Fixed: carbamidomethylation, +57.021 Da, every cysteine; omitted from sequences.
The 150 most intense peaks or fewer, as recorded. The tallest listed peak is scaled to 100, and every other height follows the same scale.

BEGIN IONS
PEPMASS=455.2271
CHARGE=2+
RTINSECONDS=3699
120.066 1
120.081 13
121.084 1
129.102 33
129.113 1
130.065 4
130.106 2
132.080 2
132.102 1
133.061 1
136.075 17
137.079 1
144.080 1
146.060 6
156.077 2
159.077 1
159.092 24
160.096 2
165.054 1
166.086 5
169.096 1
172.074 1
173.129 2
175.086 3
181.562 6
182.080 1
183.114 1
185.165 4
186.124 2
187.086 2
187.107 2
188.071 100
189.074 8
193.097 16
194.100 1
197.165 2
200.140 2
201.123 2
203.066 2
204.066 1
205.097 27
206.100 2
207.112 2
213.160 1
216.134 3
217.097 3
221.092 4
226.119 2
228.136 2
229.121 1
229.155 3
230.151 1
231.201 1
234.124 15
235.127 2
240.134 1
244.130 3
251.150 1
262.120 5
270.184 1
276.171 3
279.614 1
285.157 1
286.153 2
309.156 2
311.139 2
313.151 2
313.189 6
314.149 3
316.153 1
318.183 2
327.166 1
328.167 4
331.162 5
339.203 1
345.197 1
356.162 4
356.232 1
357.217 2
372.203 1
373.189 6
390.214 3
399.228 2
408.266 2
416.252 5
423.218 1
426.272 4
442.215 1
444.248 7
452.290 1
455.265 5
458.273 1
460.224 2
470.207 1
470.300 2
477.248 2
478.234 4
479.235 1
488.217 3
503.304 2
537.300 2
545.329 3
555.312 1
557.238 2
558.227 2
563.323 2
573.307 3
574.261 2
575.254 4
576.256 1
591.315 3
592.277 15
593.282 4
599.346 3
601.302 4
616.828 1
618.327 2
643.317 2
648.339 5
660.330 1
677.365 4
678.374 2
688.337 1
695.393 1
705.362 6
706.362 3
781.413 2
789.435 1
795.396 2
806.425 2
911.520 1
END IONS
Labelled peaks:
immonium F: 120.081
immonium F isotope: 121.084
immonium W: 159.092
immonium W isotope: 160.096
y1-H2O: 187.086
y1: 205.097
y1 isotope: 206.100
a2: 234.124
a2 isotope: 235.127
b2: 262.120
int KSD-H2O: 313.151
y5-NH3^2: 316.153
y2: 318.183
int KSD: 331.162
b3-H2O: 372.203
b3-NH3: 373.189
b3: 390.214
int KSDI: 444.248
b4-NH3: 460.224
b4: 477.248
int FKSD: 478.234
int FKSD isotope: 479.235
b5-H2O: 574.261
b5-NH3: 575.254
b5-NH3 isotope: 576.256
b5: 592.277
b5 isotope: 593.282
y5: 648.339
a6: 677.365
a6 isotope: 678.374
b6-NH3: 688.337
b6: 705.362
b6 isotope: 706.362
y6: 795.396
Best match: NFKSDIW, 99%
Backbone bonds with an ion: 6 of 6
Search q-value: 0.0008
Measured neutral mass: 908.440 Da
Residues the ladder does not order: none

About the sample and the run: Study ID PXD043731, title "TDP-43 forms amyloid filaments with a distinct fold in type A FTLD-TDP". The sample is from Homo sapiens. Digestion of the proteins employed chymotrypsin. Recorded with HCD fragmentation (instrument: Orbitrap Eclipse).